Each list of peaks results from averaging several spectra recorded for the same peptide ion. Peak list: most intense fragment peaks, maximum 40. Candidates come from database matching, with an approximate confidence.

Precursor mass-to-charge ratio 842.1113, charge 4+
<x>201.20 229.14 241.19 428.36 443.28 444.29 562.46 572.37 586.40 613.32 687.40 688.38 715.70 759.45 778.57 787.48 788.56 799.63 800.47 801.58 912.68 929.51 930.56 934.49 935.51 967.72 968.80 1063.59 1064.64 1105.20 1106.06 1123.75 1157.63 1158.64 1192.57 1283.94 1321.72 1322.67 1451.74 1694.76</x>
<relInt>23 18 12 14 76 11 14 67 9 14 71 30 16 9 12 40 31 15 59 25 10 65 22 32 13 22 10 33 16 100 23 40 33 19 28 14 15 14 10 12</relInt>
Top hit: RSALEDDFEEEEEDKEEQPMEIDEPNGR
Match probability: 0.99
Mods: none
Calculated monoisotopic mass: 3364.4161 Da
Matched intensity: 76%
Backbone bonds with an ion: 13 of 27
Residues the ladder does not order: R1-L4, E5-D7, E12-D14, K15-Q18, P19-M20, P25-R28
Annotated peaks: y4 at 443.28; y5 at 572.37; y6 at 687.40; y7 at 800.47; y8 at 929.51; y10 at 1157.63; b4 at 428.36; b7 at 787.48; b8 at 934.49; b9 at 1063.59; b10 at 1192.57; b11 at 1321.72; b14 at 1694.76; b18^2 at 1105.20; b21^2 at 1283.94; b16-H2O^2 at 967.72; a7 at 759.45; y4 isotope at 444.29; y6 isotope at 688.38; y7 isotope at 801.58; y8 isotope at 930.56; b8 isotope at 935.51; b9 isotope at 1064.64; y10 isotope at 1158.64; b11 isotope at 1322.67

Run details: The sample is from Zea mays. Fragmentation was done with HCD. Expect fragment mass errors of up to 0.5 m/z.